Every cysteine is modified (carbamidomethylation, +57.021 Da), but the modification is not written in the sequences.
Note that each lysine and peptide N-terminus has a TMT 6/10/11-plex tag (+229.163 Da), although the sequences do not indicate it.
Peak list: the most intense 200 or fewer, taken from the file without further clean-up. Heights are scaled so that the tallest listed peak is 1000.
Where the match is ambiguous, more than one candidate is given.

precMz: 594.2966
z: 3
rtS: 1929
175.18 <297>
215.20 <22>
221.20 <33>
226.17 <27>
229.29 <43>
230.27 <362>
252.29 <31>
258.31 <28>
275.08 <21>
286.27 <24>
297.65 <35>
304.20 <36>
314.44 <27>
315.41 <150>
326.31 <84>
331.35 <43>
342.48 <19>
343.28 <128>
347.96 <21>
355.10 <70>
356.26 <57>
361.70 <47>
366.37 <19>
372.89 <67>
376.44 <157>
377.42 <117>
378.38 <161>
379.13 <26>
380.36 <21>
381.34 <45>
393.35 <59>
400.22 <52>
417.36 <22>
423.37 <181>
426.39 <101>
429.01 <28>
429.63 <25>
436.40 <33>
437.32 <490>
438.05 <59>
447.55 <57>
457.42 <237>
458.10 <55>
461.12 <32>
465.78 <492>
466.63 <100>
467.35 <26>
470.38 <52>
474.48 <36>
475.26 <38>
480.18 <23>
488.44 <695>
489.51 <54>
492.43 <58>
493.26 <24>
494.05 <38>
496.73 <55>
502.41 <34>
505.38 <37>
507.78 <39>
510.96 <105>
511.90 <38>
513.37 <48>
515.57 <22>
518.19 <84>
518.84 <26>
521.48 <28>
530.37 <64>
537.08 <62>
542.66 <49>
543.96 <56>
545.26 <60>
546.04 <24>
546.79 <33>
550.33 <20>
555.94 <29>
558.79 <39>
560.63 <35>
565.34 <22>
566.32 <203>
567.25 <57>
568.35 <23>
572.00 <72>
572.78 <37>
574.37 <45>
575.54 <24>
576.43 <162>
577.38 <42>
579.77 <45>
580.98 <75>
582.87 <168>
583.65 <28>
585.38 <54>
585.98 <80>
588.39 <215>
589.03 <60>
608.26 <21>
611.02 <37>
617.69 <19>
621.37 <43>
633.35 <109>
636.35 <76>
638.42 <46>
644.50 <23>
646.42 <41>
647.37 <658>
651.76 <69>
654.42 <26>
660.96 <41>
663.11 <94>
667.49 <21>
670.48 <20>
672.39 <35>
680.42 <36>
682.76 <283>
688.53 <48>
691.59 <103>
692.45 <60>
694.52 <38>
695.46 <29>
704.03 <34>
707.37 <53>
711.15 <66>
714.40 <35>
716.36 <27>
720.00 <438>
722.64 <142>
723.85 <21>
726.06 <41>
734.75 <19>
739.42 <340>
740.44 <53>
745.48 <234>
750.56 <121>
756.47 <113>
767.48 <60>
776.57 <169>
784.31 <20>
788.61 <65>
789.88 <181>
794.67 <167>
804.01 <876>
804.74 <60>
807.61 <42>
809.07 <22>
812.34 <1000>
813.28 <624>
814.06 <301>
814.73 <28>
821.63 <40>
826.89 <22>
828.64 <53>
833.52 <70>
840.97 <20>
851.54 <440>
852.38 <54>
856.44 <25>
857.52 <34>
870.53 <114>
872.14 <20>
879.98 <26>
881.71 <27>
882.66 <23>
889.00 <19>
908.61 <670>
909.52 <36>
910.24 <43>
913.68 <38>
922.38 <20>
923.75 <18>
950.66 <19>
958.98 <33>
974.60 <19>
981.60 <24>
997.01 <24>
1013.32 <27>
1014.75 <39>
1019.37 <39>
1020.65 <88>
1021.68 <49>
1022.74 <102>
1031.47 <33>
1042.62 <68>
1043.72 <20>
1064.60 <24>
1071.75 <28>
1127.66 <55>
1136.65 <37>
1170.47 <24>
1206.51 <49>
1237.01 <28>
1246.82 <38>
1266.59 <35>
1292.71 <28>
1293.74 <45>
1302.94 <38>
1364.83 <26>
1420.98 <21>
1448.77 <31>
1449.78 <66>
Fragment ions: none made
Candidate: unidentified

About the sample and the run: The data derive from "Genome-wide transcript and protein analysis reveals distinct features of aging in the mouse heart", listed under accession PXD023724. Organism(s): Mus musculus. The sample: strain: Diversity Outbred; material: heart; mixed in run: 10 mice of ages 6, 12 and 18 months, both sexes. The sample was digested using trypsin. Note that the data were acquired on Orbitrap Fusion with CID fragmentation. Low-resolution MS/MS; allow 0.5 m/z on fragment masses.